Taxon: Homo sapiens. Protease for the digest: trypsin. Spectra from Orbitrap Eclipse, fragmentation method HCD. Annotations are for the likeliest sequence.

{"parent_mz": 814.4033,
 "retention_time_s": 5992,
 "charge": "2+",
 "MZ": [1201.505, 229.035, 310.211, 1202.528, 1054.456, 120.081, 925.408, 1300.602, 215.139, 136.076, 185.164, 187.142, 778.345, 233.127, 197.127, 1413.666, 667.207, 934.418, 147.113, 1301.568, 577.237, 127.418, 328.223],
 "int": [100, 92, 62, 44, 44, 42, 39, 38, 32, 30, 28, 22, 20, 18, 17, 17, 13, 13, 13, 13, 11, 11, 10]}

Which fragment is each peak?
1201.505 -> y9; 310.211 -> b3-H2O; 1054.456 -> y8; 120.081 -> immonium F; 925.408 -> y7; 1300.602 -> y10; 215.139 -> b2; 187.142 -> a2; 778.345 -> y6; 197.127 -> b2-H2O; 1413.666 -> y11; 147.113 -> y1; 328.223 -> b3

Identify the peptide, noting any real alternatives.
LTLVFEFC(+57.02)DQDLK
Probability: 0.99